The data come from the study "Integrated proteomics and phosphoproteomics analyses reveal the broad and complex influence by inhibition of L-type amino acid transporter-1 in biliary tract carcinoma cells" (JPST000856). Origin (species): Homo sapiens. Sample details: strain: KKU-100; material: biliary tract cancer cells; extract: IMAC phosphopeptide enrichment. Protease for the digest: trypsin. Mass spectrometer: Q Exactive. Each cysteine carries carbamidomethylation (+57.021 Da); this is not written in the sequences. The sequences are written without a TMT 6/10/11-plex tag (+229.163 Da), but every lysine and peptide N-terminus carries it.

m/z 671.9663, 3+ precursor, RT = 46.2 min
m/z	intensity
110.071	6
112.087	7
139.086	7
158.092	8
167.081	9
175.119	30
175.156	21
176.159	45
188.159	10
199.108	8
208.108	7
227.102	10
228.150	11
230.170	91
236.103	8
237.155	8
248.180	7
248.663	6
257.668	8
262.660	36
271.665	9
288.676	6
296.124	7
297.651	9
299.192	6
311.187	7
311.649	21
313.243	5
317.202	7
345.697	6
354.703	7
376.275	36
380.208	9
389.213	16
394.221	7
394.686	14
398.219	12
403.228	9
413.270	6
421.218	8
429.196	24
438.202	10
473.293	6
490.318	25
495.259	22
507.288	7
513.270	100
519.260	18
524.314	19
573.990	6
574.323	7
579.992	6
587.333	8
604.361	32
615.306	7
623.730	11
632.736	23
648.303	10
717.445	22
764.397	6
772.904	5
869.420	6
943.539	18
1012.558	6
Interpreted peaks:
- 376.275: y1 +K
- 490.318: y2 +N
- 604.361: y3 +N
- 717.445: y4 +L
- 943.539: y6 +PE
- 317.202: b1 +S
- 237.155: b2²⁺ +R
- 473.293: y2-NH3
- 587.333: y3-NH3
- 1012.558: y7-H3PO4
- 228.150: b2-H2O²⁺
- 271.665: b3-H3PO4²⁺
- 311.649: b3-H2O²⁺
- 112.087: R-NH3 immonium
- 230.170: whole tag
Match: SRS[Phospho]PS[Phospho]S[Phospho]PELNNK 50% or S[Phospho]RS[Phospho]PSS[Phospho]PELNNK 40% or S[Phospho]RSPS[Phospho]S[Phospho]PELNNK 5%
Protein: Serine/arginine repetitive matrix protein 2 (SRRM2, Q9UQ35)
Position in protein: 1497-1508
Species: Homo sapiens
Neutral mass: 2012.877 Da